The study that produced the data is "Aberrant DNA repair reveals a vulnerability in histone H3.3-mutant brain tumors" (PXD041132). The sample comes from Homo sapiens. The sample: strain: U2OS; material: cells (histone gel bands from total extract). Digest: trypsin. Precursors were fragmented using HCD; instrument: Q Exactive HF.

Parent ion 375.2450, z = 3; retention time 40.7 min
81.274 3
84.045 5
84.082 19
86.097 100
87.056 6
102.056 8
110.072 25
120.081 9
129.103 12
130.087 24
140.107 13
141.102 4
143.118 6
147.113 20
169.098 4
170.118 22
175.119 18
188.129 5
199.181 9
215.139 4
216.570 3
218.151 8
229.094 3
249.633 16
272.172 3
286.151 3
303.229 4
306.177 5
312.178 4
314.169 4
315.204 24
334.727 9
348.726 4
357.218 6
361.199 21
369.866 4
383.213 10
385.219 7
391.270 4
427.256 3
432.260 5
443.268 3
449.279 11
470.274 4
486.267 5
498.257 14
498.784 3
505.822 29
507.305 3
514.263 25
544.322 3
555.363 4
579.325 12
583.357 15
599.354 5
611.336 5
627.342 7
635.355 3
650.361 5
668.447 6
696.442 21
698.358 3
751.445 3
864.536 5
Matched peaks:
imm E-H2O	84.045
imm K-NH3	84.082
imm L/I	86.097
imm E	102.056
y1-H2O	129.103
y1-NH3	130.087
y1	147.113
a2	199.181
y2	218.151
y3	315.204
b5(2+)	348.726
internal K(prop)EI	427.256
y7(2+)	449.279
internal RK(prop)E	470.274
y8(2+)	505.822
internal IRK(prop)E	583.357
a5	668.447
b5	696.442
Shortlist:
1. IIRK(prop)EIPAK (0.90)
Molecular formula: C52H94N14O13
Error: +0.6 ppm
Backbone bonds with an ion: 6 of 8
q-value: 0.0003
Source protein: Adenosine 5'-monophosphoramidase HINT1 (HINT1, P49773)
Position in protein: 22-30
Protein's organism: Homo sapiens
Neutral mass: 1122.713 Da
Order not fixed by the main ion series: R3-E5